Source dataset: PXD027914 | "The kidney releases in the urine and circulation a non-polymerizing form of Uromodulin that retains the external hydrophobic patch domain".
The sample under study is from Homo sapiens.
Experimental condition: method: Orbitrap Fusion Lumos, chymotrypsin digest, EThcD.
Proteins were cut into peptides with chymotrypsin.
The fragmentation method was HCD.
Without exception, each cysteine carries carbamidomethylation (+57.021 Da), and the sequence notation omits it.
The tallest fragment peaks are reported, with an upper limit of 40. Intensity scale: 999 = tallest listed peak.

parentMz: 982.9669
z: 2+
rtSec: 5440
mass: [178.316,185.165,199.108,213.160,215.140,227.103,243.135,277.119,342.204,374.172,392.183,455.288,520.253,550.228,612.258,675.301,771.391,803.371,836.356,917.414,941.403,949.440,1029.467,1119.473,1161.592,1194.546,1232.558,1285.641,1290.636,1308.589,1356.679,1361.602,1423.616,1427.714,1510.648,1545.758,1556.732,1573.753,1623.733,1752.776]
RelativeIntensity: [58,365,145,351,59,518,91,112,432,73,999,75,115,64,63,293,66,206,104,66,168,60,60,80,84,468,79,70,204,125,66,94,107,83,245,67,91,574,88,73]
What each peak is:
| m/z | ion |
|---|---|
| 392.183 | y3 |
| 675.301 | y6 |
| 941.403 | y8 |
| 1194.546 | y11 |
| 1308.589 | y12 |
| 1423.616 | y13 |
| 1510.648 | y14 |
| 1623.733 | y15 |
| 1752.776 | y16 |
| 213.160 | b2 |
| 342.204 | b3 |
| 455.288 | b4 |
| 771.391 | b7 |
| 1161.592 | b11 |
| 1290.636 | b12 |
| 1573.753 | b15 |
| 277.119 | y2-18 |
| 374.172 | y3-18 |
| 803.371 | y15-18(2+) |
| 1556.732 | b15-17 |
| 185.165 | a2 |
| 1545.758 | a15 |
| 199.108 | int. EP-28 |
| 215.140 | int. IE-28 |
| 227.103 | int. EP |
| 243.135 | int. IE |
| 520.253 | int. PGVHE |
Best match: VIELSDNPGVHEPGEPEF
Assignment confidence: 99%
Mods: none | Formula: C87H129N21O31 | Precursor mass error: +1.5 ppm | Cleavages seen: 10 of 17